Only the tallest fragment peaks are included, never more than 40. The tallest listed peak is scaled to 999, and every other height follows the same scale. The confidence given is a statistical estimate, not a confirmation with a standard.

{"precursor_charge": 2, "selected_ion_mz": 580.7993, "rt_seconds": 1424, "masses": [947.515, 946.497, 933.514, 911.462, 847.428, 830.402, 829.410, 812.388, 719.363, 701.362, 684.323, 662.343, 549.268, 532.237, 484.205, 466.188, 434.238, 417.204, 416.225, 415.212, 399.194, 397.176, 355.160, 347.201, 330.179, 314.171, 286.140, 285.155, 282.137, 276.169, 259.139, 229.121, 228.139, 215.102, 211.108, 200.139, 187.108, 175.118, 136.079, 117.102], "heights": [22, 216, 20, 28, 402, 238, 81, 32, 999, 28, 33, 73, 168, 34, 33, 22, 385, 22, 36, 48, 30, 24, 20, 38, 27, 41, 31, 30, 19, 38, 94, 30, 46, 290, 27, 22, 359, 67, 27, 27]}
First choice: DVVQGLDSATR [0.99]
Elemental formula: C47H81N15O19 | Mass error: +0.6 ppm | Share of listed intensity explained: 89% | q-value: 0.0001 | Protein match: Serpin domain-containing protein (U3KMJ3) | Protein positions: 193-203 | Protein's organism: Oryctolagus cuniculus | Observed mass: 1159.584 Da
Matched peaks: y1 175.12 | y2 276.17 | y3 347.20 | y4 434.24 | y5 549.27 | y6 662.34 | y7 719.36 | y8 847.43 | y9 946.50 | b2 215.10 | b3 314.17 | y2-NH3 259.14 | y3-NH3 330.18 | y4-H2O 416.23 | y4-NH3 417.20 | y5-NH3 532.24 | y7-H2O 701.36 | y8-H2O 829.41 | y8-NH3 830.40 | y8-H2O^2 415.21 | a2 187.11 | VQG internal 285.16 | GLD internal 286.14

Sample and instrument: Taxon: Oryctolagus cuniculus. Conditions of this sample: strain: paternal line R; material: seminal plasma; extract: 1D SDS-PAGE gel slices, in-gel trypsin digest. For digestion, trypsin was used. The instrument used was TripleTOF 5600.